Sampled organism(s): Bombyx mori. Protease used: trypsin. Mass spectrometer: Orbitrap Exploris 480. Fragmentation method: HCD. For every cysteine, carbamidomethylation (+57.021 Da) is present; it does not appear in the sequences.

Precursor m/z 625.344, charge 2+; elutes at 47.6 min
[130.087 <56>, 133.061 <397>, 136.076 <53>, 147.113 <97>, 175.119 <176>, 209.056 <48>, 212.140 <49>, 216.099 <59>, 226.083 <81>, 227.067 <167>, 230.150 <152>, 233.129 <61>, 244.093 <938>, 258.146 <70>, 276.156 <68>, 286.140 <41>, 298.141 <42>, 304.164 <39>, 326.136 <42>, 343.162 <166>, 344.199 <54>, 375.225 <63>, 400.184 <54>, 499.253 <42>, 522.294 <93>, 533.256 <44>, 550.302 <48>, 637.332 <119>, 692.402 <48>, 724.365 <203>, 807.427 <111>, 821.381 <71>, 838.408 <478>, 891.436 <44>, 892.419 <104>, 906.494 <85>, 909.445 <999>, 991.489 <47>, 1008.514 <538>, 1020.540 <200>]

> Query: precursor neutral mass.
A neutral mass of 1248.673 Da follows from (m/z − 1.00728) × 2.

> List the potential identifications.
1. TKNVDAVFVEK (99%)

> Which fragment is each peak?
130.09	y1-NH3
147.11	y1
212.14	b2-H2O
230.15	b2
258.15	y2-H2O
276.16	y2
375.23	y3
522.29	y4
692.40	y6
807.43	y7
906.49	y8
1020.54	y9
Likely also present: DQVANSSFVER (2+, m/z 626.30): y1 175.12, b2 244.09, y2 304.16, b3 343.16, y4 550.30, y5 637.33, y6 724.37, y7 838.41, y8 909.45, y9 1008.51